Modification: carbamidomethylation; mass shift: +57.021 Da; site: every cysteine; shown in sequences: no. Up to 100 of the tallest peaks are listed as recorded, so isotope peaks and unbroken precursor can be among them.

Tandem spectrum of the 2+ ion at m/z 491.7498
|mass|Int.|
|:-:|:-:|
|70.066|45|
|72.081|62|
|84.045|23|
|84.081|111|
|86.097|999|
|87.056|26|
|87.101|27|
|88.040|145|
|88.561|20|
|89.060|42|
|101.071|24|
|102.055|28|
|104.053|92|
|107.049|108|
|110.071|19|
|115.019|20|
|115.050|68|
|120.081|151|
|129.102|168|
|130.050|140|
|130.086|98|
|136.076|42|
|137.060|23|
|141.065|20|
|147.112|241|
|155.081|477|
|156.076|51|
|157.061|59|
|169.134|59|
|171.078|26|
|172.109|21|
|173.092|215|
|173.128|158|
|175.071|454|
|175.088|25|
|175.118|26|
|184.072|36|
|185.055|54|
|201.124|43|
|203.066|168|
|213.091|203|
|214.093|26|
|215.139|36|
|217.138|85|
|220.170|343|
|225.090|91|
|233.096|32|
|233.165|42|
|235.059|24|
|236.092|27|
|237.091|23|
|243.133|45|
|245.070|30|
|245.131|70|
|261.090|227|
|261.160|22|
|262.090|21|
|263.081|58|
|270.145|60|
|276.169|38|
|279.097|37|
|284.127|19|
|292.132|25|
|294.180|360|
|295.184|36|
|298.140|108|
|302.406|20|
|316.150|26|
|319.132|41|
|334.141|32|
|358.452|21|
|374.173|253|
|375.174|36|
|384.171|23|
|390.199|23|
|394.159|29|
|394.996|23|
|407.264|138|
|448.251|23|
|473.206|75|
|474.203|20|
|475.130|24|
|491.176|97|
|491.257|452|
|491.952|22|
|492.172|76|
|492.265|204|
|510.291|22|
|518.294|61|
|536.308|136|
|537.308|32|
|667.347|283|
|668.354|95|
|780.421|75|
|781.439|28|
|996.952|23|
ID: DSLMELFK 99%
Mods: none | Calculated monoisotopic mass: 981.4841 Da | Precursor error: +0.9 ppm | Cleavages seen: 6 of 7 | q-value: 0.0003 | From protein: Cullin-8 (RTT101, P47050) | Protein's organism: Saccharomyces cerevisiae
Matched peaks:
84.045: imm E-H2O
84.081: imm K-NH3
86.097: imm L/I
87.101: imm L/I isotope
88.040: a1
102.055: imm E
104.053: imm M
120.081: imm F
129.102: y1-H2O
130.086: y1-NH3
147.112: y1
173.128: int SL-CO
175.071: a2
185.055: b2-H2O
201.124: int SL
203.066: b2
215.139: int EL-CO
217.138: int LM-CO
233.096: int ME-CO
233.165: int LF-CO
243.133: int EL
245.131: int LM
261.090: int ME
261.160: int LF
276.169: y2-H2O
294.180: y2
295.184: y2 isotope
298.140: b3-H2O
316.150: b3
374.173: int LME
375.174: int LME isotope
390.199: int ELF
407.264: y3
518.294: y4-H2O
536.308: y4
537.308: y4 isotope
667.347: y5
668.354: y5 isotope

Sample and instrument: The sample under study is from Saccharomyces cerevisiae. Protein digestion was performed with trypsin. Setup: Q Exactive HF, HCD.